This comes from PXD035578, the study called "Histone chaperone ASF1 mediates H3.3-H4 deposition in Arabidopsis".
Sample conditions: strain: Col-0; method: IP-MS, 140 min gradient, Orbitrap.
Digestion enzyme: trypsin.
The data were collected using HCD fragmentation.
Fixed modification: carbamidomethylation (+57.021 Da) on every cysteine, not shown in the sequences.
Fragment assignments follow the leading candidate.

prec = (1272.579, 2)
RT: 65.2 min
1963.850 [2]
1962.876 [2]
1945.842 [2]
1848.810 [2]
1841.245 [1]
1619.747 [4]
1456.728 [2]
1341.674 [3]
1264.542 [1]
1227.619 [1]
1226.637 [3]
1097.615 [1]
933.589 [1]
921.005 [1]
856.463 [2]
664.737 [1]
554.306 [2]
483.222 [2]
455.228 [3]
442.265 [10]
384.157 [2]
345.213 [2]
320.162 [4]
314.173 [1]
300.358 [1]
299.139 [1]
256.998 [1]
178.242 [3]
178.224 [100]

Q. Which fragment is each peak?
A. 442.265 = y4, 320.162 = b3, 1619.747 = y13, 455.228 = a4, 1341.674 = y11, 1226.637 = y10, 483.222 = b4, 1962.876 = y16, 384.157 = internal-GYY, 1945.842 = y16-NH3, 345.213 = y3, 856.463 = y7, 1848.810 = y15, 1097.615 = y9

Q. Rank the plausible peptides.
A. VGYYVNNDYDDEQLREEPPTK [confident]

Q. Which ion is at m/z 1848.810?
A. The peak at m/z 1848.810 comes from y15, that is, the last 15 residues (NDYDDEQLREEPPTK), charge 1+.

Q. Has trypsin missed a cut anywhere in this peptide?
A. The chain stayed uncut after R15, which makes 1.

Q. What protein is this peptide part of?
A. Histone chaperone ASF1B (ASF1B, Q9LS09), residues 109 to 129; it is shared, with other genes numbering 1.